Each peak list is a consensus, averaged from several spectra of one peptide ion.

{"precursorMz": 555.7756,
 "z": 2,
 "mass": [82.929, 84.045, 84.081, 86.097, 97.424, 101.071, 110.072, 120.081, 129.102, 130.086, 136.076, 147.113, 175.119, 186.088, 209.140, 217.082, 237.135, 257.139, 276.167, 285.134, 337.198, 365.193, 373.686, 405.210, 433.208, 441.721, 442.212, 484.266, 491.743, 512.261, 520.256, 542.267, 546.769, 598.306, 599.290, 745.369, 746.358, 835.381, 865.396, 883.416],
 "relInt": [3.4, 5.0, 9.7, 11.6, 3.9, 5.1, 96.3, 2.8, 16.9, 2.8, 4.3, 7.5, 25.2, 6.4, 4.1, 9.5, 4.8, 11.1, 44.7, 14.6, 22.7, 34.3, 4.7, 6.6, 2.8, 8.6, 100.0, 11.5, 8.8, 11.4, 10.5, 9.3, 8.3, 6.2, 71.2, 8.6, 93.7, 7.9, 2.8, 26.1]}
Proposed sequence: AGVHFGHQ[+0.9840]TR
Estimated probability: 99%
Other possibilities: n/a
Elemental formula: C48H71N17O14
Calculated mass: 1109.5366 Da
Backbone bonds with an ion: 9 of 9
Protein: Small ribosomal subunit protein uS2 (rpsB, P0A7V0)
Protein positions: 12-21
Taxon: Escherichia coli
Residues the ladder does not order: none
Annotation: 175.12 -> y1, 276.17 -> y2, 405.21 -> y3, 542.27 -> y4, 599.29 -> y5, 746.36 -> y6, 373.69 -> y6++, 883.42 -> y7, 442.21 -> y7++, 491.74 -> y8++, 520.26 -> y9++, 365.19 -> b4, 512.26 -> b5, 835.38 -> b8, 433.21 -> y7-H2O++, 101.07 -> a2, 337.20 -> a4, 484.27 -> a5, 546.77 -> precursor-H2O++, 209.14 -> int VH-CO, 237.14 -> int VH, 257.14 -> int HF-CO, 285.13 -> int HF, 110.07 -> imm H, 120.08 -> imm F

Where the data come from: Material from Escherichia coli was analysed. Method used for fragmentation: HCD.